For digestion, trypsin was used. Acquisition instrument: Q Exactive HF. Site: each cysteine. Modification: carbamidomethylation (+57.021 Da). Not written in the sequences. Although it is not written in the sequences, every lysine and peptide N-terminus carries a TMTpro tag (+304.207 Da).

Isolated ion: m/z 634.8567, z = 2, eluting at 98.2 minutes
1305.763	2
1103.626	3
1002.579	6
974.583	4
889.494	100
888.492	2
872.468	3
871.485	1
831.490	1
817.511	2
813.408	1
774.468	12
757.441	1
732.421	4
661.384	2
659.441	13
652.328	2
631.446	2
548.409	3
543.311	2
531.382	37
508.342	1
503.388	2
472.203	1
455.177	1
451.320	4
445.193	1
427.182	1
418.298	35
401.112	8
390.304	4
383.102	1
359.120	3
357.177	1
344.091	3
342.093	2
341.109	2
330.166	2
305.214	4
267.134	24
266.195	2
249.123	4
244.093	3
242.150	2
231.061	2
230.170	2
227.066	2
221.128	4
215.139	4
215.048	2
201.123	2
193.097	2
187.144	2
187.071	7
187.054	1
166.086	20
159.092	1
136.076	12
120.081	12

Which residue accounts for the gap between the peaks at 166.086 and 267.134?
Peak-to-peak difference 101.048; matches threonine (T), residue mass 101.048.

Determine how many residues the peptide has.
A total of 8 residues.

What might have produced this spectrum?
LLQDDITF (high, 99%)

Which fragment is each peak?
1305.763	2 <?>
1103.626	3 <b7>
1002.579	6 <b6>
974.583	4 <a6>
889.494	100 <b5>
888.492	2 <?>
872.468	3 <b5-NH3>
871.485	1 <b5-H2O>
831.490	1 <?>
817.511	2 <?>
813.408	1 <?>
774.468	12 <b4>
757.441	1 <b4-NH3>
732.421	4 <?>
661.384	2 <?>
659.441	13 <b3>
652.328	2 <?>
631.446	2 <a3>
548.409	3 <?>
543.311	2 <?>
531.382	37 <b2>
508.342	1 <?>
503.388	2 <a2>
472.203	1 <int(LQDD)>
455.177	1 <?>
451.320	4 <?>
445.193	1 <int(DDIT)>
427.182	1 <?>
418.298	35 <b1>
401.112	8 <?>
390.304	4 <a1>
383.102	1 <?>
359.120	3 <int(QDD)>
357.177	1 <int(LQD)>
344.091	3 <?>
342.093	2 <?>
341.109	2 <?>
330.166	2 <int(DIT)>
305.214	4 <cleaved tag>
267.134	24 <y2>
266.195	2 <?>
249.123	4 <y2-H2O>
244.093	3 <int(QD)>
242.150	2 <int(LQ)>
231.061	2 <int(DD)>
230.170	2 <?>
227.066	2 <?>
221.128	4 <?>
215.139	4 <int(IT)>
215.048	2 <?>
201.123	2 <?>
193.097	2 <?>
187.144	2 <int(IT-CO)>
187.071	7 <?>
187.054	1 <?>
166.086	20 <y1>
159.092	1 <?>
136.076	12 <?>
120.081	12 <Imm-F>

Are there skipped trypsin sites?
Missed sites: 0.

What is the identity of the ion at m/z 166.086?
The identity of the m/z 166.086 peak is y1: the last residue (F), charge 1+.

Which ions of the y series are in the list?
y1 and y2.